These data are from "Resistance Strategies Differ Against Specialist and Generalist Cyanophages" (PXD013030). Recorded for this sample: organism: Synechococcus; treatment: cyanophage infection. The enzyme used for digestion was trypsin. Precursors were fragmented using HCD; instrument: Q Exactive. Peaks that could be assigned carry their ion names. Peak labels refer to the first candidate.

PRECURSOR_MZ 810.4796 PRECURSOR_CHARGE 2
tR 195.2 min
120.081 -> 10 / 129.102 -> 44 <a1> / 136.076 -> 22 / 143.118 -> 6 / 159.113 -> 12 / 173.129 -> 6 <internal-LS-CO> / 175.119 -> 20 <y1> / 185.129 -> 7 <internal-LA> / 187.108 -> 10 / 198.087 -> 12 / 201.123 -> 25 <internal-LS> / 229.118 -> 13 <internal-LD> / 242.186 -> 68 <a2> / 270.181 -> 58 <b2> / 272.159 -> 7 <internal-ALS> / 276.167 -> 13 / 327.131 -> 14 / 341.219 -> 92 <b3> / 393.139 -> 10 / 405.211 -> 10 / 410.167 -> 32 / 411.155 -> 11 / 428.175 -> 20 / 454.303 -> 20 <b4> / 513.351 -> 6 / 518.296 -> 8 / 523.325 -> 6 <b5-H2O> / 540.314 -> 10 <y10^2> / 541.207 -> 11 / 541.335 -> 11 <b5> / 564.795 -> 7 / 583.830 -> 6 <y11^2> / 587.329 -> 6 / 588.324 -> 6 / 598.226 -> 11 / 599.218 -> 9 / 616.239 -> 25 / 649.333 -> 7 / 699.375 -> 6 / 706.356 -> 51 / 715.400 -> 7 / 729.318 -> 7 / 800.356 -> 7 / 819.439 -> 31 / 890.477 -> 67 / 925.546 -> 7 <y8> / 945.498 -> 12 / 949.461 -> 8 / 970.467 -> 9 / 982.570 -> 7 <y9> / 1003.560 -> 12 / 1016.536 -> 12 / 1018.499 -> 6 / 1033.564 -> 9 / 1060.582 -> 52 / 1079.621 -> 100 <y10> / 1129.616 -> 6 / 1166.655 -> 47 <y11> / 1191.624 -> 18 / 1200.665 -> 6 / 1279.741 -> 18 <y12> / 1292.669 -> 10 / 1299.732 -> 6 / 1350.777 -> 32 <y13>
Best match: [Carbamidomethyl]-VLALSPGPLALQLDR
Chance of being right: 60%
Also possible: none
Observed mass: 1618.945 Da